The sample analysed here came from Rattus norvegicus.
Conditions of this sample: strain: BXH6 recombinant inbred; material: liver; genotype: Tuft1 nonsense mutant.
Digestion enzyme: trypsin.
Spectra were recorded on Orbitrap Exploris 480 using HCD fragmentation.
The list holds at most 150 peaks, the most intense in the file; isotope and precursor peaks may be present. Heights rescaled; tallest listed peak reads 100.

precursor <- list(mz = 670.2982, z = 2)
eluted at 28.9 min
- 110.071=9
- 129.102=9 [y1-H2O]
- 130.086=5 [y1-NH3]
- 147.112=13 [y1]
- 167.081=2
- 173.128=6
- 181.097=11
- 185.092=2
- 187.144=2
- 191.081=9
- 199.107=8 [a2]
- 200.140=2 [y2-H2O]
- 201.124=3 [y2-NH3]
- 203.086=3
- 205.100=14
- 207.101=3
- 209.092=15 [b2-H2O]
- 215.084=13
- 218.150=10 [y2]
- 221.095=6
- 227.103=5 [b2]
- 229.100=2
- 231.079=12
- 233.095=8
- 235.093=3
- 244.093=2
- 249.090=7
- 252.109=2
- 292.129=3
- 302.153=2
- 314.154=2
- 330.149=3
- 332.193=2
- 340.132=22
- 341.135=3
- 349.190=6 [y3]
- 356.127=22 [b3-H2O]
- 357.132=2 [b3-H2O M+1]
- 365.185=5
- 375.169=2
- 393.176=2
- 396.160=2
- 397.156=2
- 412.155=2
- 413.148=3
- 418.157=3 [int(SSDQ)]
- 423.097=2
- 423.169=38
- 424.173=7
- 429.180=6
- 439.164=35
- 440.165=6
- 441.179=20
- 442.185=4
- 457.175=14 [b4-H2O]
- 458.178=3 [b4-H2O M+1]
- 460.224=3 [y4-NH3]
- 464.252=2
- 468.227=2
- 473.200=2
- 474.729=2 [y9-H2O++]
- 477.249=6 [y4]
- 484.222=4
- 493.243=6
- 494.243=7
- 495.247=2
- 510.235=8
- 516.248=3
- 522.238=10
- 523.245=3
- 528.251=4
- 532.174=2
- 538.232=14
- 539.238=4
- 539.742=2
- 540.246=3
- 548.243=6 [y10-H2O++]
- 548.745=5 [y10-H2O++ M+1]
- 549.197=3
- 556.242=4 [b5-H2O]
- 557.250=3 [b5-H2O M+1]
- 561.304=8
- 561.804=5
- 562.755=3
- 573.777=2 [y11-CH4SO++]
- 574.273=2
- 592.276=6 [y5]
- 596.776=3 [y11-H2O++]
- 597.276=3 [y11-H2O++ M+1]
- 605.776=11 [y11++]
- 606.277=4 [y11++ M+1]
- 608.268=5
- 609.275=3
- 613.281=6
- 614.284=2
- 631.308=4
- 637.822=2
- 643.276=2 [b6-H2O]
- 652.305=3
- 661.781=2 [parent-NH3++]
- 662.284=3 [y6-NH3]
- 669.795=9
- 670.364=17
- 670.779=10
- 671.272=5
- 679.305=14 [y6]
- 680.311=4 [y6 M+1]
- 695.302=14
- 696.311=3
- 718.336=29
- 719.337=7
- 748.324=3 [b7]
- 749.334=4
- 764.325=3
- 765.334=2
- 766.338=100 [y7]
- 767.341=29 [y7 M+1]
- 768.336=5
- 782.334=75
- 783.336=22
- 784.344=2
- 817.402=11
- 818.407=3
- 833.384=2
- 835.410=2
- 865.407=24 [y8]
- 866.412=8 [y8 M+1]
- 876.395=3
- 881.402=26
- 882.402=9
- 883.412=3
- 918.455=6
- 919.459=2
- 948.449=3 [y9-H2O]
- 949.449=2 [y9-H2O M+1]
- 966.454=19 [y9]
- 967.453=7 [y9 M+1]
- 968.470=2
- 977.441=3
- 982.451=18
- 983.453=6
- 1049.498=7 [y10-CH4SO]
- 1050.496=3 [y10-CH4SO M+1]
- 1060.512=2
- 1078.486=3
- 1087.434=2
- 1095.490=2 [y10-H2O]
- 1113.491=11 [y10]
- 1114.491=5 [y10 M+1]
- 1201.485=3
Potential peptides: {"EPM(+15.99)TVSSDQMAK": "99%"}
Formula: C53H90N14O22S2; Precursor error: +1.7 ppm; Explained intensity: 37%; Cleavages seen: 11 of 11; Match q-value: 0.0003; Measured neutral mass: 1338.582 Da; Order not shown by the fragments: none